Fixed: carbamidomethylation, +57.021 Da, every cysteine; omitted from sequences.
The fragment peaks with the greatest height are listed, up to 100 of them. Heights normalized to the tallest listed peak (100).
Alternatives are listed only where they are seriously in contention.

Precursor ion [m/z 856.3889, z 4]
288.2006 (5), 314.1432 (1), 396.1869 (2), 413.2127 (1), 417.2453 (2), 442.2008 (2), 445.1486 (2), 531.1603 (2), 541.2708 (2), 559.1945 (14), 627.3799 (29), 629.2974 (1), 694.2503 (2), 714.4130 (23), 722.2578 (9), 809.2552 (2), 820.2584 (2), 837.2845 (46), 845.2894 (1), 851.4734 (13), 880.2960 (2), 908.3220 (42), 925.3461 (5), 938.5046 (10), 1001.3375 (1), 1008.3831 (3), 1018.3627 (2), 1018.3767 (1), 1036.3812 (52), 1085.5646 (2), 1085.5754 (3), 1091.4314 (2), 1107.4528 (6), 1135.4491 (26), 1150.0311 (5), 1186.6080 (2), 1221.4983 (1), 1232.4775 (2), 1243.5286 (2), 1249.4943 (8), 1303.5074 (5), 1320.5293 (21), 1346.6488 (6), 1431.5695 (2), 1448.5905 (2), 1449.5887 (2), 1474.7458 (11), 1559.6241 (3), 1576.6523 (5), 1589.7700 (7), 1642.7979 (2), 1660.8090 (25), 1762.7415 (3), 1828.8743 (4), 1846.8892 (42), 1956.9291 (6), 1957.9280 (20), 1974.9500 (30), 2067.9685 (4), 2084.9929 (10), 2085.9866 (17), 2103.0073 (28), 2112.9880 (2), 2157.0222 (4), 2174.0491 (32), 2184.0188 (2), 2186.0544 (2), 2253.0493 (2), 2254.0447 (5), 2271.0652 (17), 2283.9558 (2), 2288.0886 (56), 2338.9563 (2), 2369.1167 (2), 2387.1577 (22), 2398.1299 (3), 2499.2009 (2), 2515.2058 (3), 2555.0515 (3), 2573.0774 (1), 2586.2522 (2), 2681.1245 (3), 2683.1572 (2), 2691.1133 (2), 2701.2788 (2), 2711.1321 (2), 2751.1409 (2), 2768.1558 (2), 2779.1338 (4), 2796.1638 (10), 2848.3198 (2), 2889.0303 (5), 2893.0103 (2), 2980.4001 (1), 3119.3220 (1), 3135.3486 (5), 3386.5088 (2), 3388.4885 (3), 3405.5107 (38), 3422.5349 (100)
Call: M[Oxidation]E[Dehydrated]WNYDAQVNAQQWADKCTFSHSPIELR
Confidence: 0.85
Alternative assignments: none in contention
PTMs: oxidation on M1 and dehydration on E2 | Molecular formula: C150H216N42O47S2 | Precursor mass error: +0.6 ppm | Cleavages seen: 22 of 27 | Source protein: Cysteine-rich secretory protein 1 (Crisp1, Q03401) | Position in protein: 63-90 | Measured neutral mass: 3421.526 Da
Matched peaks: 3422.5349 -> precursor, 2288.0886 -> y19, 1036.3812 -> b8, 837.2845 -> b6, 908.3220 -> b7, 1846.8892 -> y15, 2174.0491 -> y18, 1974.9500 -> y16, 627.3799 -> y5, 2103.0073 -> y17, 1135.4491 -> b9, 1660.8090 -> y14, 714.4130 -> y6, 2387.1577 -> y20, 1320.5293 -> b11, 1957.9280 -> y16-NH3, 2085.9866 -> y17-NH3, 2271.0652 -> y19-NH3, 559.1945 -> b4, 851.4734 -> y7, 1474.7458 -> y12, 2796.1638 -> b23, 2084.9929 -> y17-H2O, 938.5046 -> y8, 722.2578 -> b5, 1249.4943 -> b10, 1589.7700 -> y13, 1346.6488 -> y11, 1956.9291 -> y16-H2O, 1107.4528 -> a9, 3135.3486 -> b26, 288.2006 -> y2, 1576.6523 -> b13, 1303.5074 -> b11-NH3, 1828.8743 -> y15-H2O, 2157.0222 -> y18-NH3, 2779.1338 -> b23-NH3, 1085.5754 -> y9, 1008.3831 -> a8, 2515.2058 -> y21, 1762.7415 -> b14, 1559.6241 -> b13-NH3, 2555.0515 -> b21-NH3, 820.2584 -> b6-NH3, 2768.1558 -> a23, 1431.5695 -> b12-NH3, 442.2008 -> internal-NAQQ, 417.2453 -> y3, 1449.5887 -> b12 isotope, 1448.5905 -> b12, 2586.2522 -> y22, 2691.1133 -> b22-H2O, 445.1486 -> b3, 1642.7979 -> y14-H2O, 1232.4775 -> b10-NH3, 2701.2788 -> y23, 314.1432 -> internal-NAQ, 413.2127 -> internal-AQVN, 1018.3767 -> b8-H2O, 1221.4983 -> a10

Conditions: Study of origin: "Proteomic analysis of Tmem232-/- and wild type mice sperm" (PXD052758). Sampled organism(s): Mus musculus. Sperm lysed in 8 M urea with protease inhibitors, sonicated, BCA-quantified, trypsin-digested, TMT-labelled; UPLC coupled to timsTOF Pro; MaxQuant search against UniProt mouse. Sample details: material: sperm from caudal epididymis; time: 8 weeks old; multiplexed genotypes: Tmem232 knockout and wild type. The proteins had been digested by trypsin. Data were collected on timsTOF Pro. The peak lists were processed by MaxQuant, which moves fragments of known charge to their 1+ m/z.